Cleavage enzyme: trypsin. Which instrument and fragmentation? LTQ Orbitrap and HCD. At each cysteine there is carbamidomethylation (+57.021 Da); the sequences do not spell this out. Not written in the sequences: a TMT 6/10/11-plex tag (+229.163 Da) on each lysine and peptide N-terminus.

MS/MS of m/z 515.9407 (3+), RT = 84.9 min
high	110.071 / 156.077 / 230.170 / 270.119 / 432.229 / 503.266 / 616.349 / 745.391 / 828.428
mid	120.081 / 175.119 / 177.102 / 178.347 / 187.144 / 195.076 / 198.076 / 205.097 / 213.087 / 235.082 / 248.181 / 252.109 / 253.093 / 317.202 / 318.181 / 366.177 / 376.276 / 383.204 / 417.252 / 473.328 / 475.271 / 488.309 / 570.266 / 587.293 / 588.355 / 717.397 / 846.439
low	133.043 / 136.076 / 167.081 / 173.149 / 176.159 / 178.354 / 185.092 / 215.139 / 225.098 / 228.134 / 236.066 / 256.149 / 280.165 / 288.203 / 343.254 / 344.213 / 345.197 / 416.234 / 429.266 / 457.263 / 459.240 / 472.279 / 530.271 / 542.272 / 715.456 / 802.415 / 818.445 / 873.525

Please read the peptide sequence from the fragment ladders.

The precursor is at m/z 515.9407, its charge is 3+, and its neutral mass is 1544.800 Da.

With water plus a proton (19.018) as the starting point, the y ladder from the C-terminus reads:
y1 156.077: +137.059 = H
y2 270.119: +114.042 = N
y3 383.204: +113.085 = L/I
y4 530.271: +147.067 = F
y5 587.293: +57.022 = G
Interval from the last y ion to the full peptide (MH+): 958.51 = an unread stretch

The b ions, taken from the N-terminus, build up from a proton (1.007):
b1 317.202: +316.195 = S with the terminal +229.16
b2 432.229: +115.027 = D
b3 503.266: +71.037 = A
b4 616.349: +113.083 = L/I
b5 745.391: +129.042 = E
b6 846.439: +101.048 = T

b 846.439 plus y 587.293 differs from the neutral mass plus two protons by 113.08 = L/I

Peptide matched to the spectrum: SDALETLGFLNH, computed mass 1544.804 Da. Caveat: nothing in these steps tells L from I.

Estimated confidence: near certain, 99%
Peak assignments: b3 503.266 | b2 432.229 | b4 616.349 | y1 156.077 | b5 745.391 | intact tag 230.170 | y2 270.119 | immonium H 110.071 | b6-H2O 828.428 | immonium F 120.081 | y5 587.293 | y2-NH3 253.093 | int TL-CO 187.144 | a4 588.355 | b6 846.439 | y2-H2O 252.109 | a3 475.271 | a5 717.397 | b1 317.202 | y5-NH3 570.266 | y3-NH3 366.177 | y3 383.204 | int GF-CO 177.102 | int GF 205.097 | int LGF 318.181 | int TL 215.139 | y4 530.271 | a6 818.445 | int LETL 457.263 | int LN 228.134